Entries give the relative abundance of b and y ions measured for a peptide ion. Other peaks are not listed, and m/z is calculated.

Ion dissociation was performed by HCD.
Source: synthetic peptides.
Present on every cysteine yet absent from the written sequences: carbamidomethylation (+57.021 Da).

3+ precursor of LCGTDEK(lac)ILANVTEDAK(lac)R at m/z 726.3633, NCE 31
- 175.119 (707) = y1
- 274.122 (109) = b2
- 446.272 (167) = y3
- 495.234 (14) = b8(2+)
- 561.299 (216) = y4
- 651.357 (39) = y11(2+)
- 676.261 (33) = b6
- 690.342 (324) = y5
- 751.415 (10) = y12(2+)
- 791.389 (999) = y6
- 808.895 (6) = b14(2+)
- 866.409 (144) = b15(2+)
- 890.458 (144) = y7
- 901.927 (67) = b16(2+)
- 989.461 (50) = b8
- 1004.501 (328) = y8
- 1075.538 (244) = y9
- 1188.622 (210) = y10
- 1287.625 (72) = b11

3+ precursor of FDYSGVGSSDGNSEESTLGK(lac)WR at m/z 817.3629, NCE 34
- 175.119 (799) = y1
- 263.103 (122) = b2
- 361.198 (217) = y2
- 618.336 (999) = y4
- 731.420 (289) = y5
- 832.468 (144) = y6
- 919.500 (336) = y7
- 1048.542 (200) = y8

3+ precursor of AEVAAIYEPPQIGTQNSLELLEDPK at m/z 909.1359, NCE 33
- 147.113 (187) = y1
- 201.087 (337) = b2
- 244.166 (999) = y2
- 300.155 (414) = b3
- 359.193 (73) = y3
- 371.193 (242) = b4
- 442.230 (353) = b5
- 488.235 (69) = y4
- 555.314 (116) = b6
- 601.319 (90) = y5
- 714.403 (115) = y6
- 718.377 (31) = b7
- 722.370 (99) = y13(2+)
- 843.446 (118) = y7
- 847.420 (42) = b8
- 891.468 (41) = y16(2+)
- 939.994 (521) = y17(2+)
- 956.530 (99) = y8
- 1043.562 (109) = y9
- 1157.605 (142) = y10
- 1169.584 (39) = b11
- 1285.663 (56) = y11
- 1443.733 (141) = y13
- 1556.817 (52) = y14

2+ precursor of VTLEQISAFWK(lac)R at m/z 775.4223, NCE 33
- 175.119 (179) = y1
- 201.123 (141) = b2
- 314.207 (68) = b3
- 375.235 (81) = y2
- 443.250 (70) = b4
- 561.314 (141) = y3
- 571.309 (60) = b5
- 684.393 (13) = b6
- 708.383 (204) = y4
- 779.420 (270) = y5
- 866.452 (999) = y6
- 979.536 (519) = y7
- 1107.595 (448) = y8
- 1236.637 (323) = y9
- 1349.721 (118) = y10
- 1450.769 (26) = y11

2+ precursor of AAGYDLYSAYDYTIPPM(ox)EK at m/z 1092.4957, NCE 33
- 143.081 (28) = b2
- 200.103 (41) = b3
- 423.191 (51) = y3
- 478.193 (47) = b5
- 520.244 (153) = y4
- 591.277 (29) = b6
- 617.296 (999) = y5
- 730.380 (39) = y6

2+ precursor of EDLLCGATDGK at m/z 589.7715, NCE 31
- 147.113 (814) = y1
- 204.134 (367) = y2
- 245.077 (639) = b2
- 246.127 (40) = y5(2+)
- 319.161 (104) = y3
- 354.653 (41) = y7(2+)
- 358.161 (353) = b3
- 411.195 (35) = y8(2+)
- 420.209 (106) = y4
- 467.737 (26) = y9(2+)
- 491.246 (238) = y5
- 548.267 (482) = y6
- 631.276 (35) = b5
- 708.298 (999) = y7
- 821.382 (318) = y8
- 934.466 (51) = y9
- 975.409 (83) = b9
- 1049.493 (88) = y10

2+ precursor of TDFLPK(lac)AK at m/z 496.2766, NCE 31
- 147.113 (185) = y1
- 217.082 (419) = b2
- 218.150 (59) = y2
- 258.163 (41) = y4(2+)
- 314.705 (6) = y5(2+)
- 364.150 (229) = b3
- 418.266 (63) = y3
- 423.224 (9) = b7(2+)
- 515.319 (999) = y4
- 574.287 (24) = b5
- 628.403 (172) = y5
- 774.403 (10) = b6
- 775.471 (249) = y6
- 845.440 (15) = b7
- 890.498 (47) = y7

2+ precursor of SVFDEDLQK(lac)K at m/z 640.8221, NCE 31
- 147.113 (586) = y1
- 187.108 (999) = b2
- 334.176 (49) = b3
- 347.229 (421) = y2
- 416.724 (8) = y6(2+)
- 449.203 (53) = b4
- 475.287 (190) = y3
- 547.772 (59) = y8(2+)
- 578.246 (95) = b5
- 588.372 (345) = y4
- 693.273 (67) = b6
- 703.398 (420) = y5
- 832.441 (488) = y6
- 934.415 (16) = b8
- 947.468 (605) = y7
- 1094.536 (916) = y8

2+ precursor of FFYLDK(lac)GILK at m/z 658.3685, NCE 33
- 147.113 (134) = y1
- 260.197 (140) = y2
- 295.144 (543) = b2
- 373.281 (64) = y3
- 429.768 (16) = y7(2+)
- 430.302 (209) = y4
- 458.207 (87) = b3
- 511.300 (18) = y8(2+)
- 584.834 (17) = y9(2+)
- 630.419 (376) = y5
- 745.445 (542) = y6
- 858.529 (563) = y7
- 1021.593 (999) = y8
- 1168.661 (159) = y9

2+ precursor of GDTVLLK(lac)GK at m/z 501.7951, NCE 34
- 147.113 (54) = y1
- 173.056 (105) = b2
- 204.134 (214) = y2
- 274.103 (295) = b3
- 315.713 (9) = y5(2+)
- 373.172 (52) = b4
- 404.250 (647) = y3
- 486.256 (21) = b5
- 517.334 (580) = y4
- 630.419 (999) = y5
- 729.487 (208) = y6
- 830.535 (61) = y7

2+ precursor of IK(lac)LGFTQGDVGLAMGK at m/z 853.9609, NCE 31
- 147.113 (72) = y1
- 204.134 (144) = y2
- 314.207 (999) = b2
- 335.175 (171) = y3
- 406.212 (130) = y4
- 424.221 (23) = y9(2+)
- 427.292 (160) = b3
- 459.258 (10) = b8(2+)
- 484.313 (50) = b4
- 516.772 (25) = b9(2+)
- 519.296 (93) = y5
- 538.774 (25) = y11(2+)
- 576.317 (288) = y6
- 612.308 (5) = y12(2+)
- 631.381 (14) = b5
- 651.359 (12) = b12(2+)
- 675.386 (110) = y7
- 686.877 (9) = b13(2+)
- 697.361 (12) = y14(2+)
- 752.397 (9) = b14(2+)
- 790.413 (49) = y8
- 847.434 (239) = y9
- 975.493 (120) = y10
- 1032.536 (7) = b9
- 1076.541 (146) = y11
- 1188.626 (15) = b11
- 1223.609 (16) = y12
- 1280.630 (318) = y13
- 1393.714 (353) = y14
- 1593.830 (16) = y15

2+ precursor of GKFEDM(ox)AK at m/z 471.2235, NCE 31
- 147.113 (128) = y1
- 186.124 (788) = b2
- 218.150 (85) = y2
- 333.192 (151) = b3
- 362.652 (6) = b6(2+)
- 365.185 (161) = y3
- 378.665 (32) = y6(2+)
- 398.171 (2) = b7(2+)
- 442.713 (103) = y7(2+)
- 480.212 (196) = y4
- 577.262 (58) = b5
- 609.255 (323) = y5
- 724.297 (5) = b6
- 756.323 (999) = y6
- 795.334 (14) = b7
- 884.418 (2) = y7

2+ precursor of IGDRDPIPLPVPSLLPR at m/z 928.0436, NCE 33
- 171.113 (64) = b2
- 175.119 (410) = y1
- 272.172 (278) = y2
- 286.140 (64) = b3
- 442.241 (59) = b4
- 557.268 (738) = b5
- 767.405 (168) = b7
- 785.477 (597) = y14(2+)
- 878.546 (226) = y8
- 977.541 (184) = b9
- 1088.683 (514) = y10
- 1173.663 (160) = b11
- 1298.819 (999) = y12
- 1413.846 (135) = y13
- 1470.832 (86) = b14
- 1583.916 (97) = b15